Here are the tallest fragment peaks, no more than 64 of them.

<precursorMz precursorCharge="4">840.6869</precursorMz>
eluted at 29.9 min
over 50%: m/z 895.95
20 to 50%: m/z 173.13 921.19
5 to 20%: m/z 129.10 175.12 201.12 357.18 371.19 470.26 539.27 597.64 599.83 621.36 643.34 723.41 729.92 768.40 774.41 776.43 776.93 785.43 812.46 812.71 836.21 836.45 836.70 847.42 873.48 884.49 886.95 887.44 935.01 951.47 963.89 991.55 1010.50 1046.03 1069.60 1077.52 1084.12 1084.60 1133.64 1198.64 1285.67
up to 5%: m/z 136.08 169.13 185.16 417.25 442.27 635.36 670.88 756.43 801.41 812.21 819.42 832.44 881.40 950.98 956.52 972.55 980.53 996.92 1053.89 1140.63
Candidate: TVSEDRLKNLLATQPGTSYSPEVVNKDLER (0.90)
PTMs: none
Molecular formula: C144H239N41O51
Monoisotopic mass: 3358.7369 Da
Precursor error: -5.5 ppm
Backbone bonds with an ion: 13 of 29
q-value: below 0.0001
Source protein: Outer membrane protein assembly factor BamA (Amuc_1053, B2UQZ4)
Position in protein: 76-105
Species: Akkermansia muciniphila
Order taken from the database: T1-V2, S3-L7, K8-L11, T13-Q14, G16-Y19, P21-E22, N25-D27, L28-E29
What each peak is: 175.12 -> y1; 417.25 -> y3; 774.41 -> y6; 873.48 -> y7; 972.55 -> y8; 1198.64 -> y10; 599.83 -> y10 2+; 1285.67 -> y11; 643.34 -> y11 2+; 847.42 -> y15 2+; 895.95 -> y16 2+; 597.64 -> y16 3+; 1010.50 -> y18 2+; 1046.03 -> y19 2+; 1053.89 -> y28 3+; 201.12 -> b2; 801.41 -> b7; 635.36 -> b11 2+; 670.88 -> b12 2+; 785.43 -> b14 2+; 886.95 -> y16-H2O 2+; 887.44 -> y16-NH3 2+; 950.98 -> y17-H2O 2+; 951.47 -> y17-NH3 2+; 776.43 -> b14-H2O 2+; 776.93 -> b14-NH3 2+; 173.13 -> a2; 136.08 -> imm. Y

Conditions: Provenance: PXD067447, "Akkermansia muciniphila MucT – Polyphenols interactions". This one is from Akkermansia muciniphila ATCC BAA-835. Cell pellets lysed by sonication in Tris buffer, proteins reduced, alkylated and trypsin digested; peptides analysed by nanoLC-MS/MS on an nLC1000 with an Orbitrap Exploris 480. The sample: strain: MucT (ATCC BAA-835); material: cells; medium: basal medium; treatment: vehicle control; time: 21 h. Protease for the digest: trypsin. For these measurements the instrument was Orbitrap Exploris 480 and fragmentation was done by HCD.